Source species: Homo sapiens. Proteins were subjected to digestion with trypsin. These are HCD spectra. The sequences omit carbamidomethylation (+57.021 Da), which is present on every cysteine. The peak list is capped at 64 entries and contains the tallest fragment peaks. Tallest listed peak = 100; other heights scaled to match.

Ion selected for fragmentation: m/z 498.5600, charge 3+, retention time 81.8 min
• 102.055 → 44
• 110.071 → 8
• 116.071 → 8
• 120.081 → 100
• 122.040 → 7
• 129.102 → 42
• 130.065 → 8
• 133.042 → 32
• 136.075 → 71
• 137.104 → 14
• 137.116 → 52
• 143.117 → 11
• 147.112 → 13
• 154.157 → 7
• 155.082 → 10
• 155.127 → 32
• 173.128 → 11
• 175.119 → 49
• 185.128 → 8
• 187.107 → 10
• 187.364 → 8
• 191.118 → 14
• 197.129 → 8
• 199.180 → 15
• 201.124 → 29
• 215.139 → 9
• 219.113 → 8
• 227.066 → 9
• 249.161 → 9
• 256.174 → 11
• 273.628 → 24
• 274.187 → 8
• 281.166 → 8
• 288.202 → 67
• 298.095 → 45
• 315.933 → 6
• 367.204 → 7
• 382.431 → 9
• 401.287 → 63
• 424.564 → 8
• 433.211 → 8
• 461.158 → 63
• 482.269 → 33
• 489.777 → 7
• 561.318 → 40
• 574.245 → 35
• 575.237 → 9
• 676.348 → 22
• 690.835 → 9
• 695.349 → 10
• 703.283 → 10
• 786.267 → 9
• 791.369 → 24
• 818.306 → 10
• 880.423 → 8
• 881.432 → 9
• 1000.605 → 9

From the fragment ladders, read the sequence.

In neutral form, the 3+ precursor at m/z 498.5600 has a mass of 1492.658 Da.

For the y series, read from the C-terminus and start from water plus a proton (19.018):
y1 175.119: +156.101 = R
y2 288.202: +113.083 = L/I
y3 401.287: +113.085 = L/I
y4 561.318: +160.031 = C(+57.02)
y5 676.348: +115.030 = D
y6 791.369: +115.021 = D
Remainder from the last y ion to MH+: 702.30 = a gap, left open

In the b series, reading runs from the N-terminus and begins at a proton (1.007):
b2 298.095: +297.088 = a gap consistent with C(+57.02) + H
b3 461.158: +163.063 = Y
b4 574.245: +113.087 = L/I
b5 703.283: +129.038 = E
b6 818.306: +115.023 = D

These singly charged ions give only part of the sequence: <gap 297.088>YLEDDCLLR. L is written for L/I.

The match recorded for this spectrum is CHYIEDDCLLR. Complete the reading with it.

297.088 = C(cam)H (calculated 297.090)
Its calculated mass is 1492.644 Da, and the precursor gives 1492.658.

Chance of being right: 0.90
Fragment ions: 102.06 is imm(E), 110.07 is imm(H), 133.04 is a1, 136.08 is imm(Y), 175.12 is y1, 281.17 is y4 2+, 288.20 is y2, 298.10 is b2, 401.29 is y3, 461.16 is b3, 561.32 is y4, 574.25 is b4, 676.35 is y5, 703.28 is b5, 791.37 is y6, 818.31 is b6